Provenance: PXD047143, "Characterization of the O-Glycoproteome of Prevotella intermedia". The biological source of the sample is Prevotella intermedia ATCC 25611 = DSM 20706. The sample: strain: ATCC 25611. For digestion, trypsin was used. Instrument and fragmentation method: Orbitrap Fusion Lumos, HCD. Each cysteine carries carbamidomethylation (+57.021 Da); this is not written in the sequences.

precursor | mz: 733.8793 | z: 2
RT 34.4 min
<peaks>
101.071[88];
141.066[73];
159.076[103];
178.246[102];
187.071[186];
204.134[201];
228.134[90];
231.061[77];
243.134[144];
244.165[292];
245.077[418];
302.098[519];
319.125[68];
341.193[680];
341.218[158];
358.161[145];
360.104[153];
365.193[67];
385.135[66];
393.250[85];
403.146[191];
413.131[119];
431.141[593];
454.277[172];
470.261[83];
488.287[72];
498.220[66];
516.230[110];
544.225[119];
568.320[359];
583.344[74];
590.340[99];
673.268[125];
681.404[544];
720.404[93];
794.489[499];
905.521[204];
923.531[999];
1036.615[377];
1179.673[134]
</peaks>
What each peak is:
m/z 204.134: y2+ +GK
m/z 341.193: y3+ +H
m/z 454.277: y4+ +I
m/z 568.320: y5+ +N
m/z 681.404: y6+ +I
m/z 794.489: y7+ +I
m/z 923.531: y8+ +E
m/z 1036.615: y9+ +I
m/z 187.071: b2+ +AD
m/z 302.098: b3+ +D
m/z 431.141: b4+ +Q[+0.9840]
m/z 544.225: b5+ +I
m/z 673.268: b6+ +E
m/z 905.521: y8-H2O+
m/z 413.131: b4-H2O+
m/z 159.076: a2+
m/z 403.146: a4+
m/z 516.230: a5+
m/z 228.134: int. IN
m/z 231.061: int. DD
m/z 243.134: int. Q[+0.9840]I
m/z 245.077: int. DQ[+0.9840]
m/z 341.218: int. IIN
m/z 358.161: int. DQ[+0.9840]I
m/z 360.104: int. DDQ[+0.9840]
m/z 365.193: int. NIH
m/z 470.261: int. EIIN
Top hit: ADDQ[+0.9840]IEIINIHGK
Confidence in the match: 0.99
Modified residues: deamidation on Q4 | Formula: C63H103N17O23 | Calculated monoisotopic mass: 1465.7413 Da | Precursor mass error: +1.9 ppm | Intensity explained: 85% | Cleavages seen: 10 of 12 | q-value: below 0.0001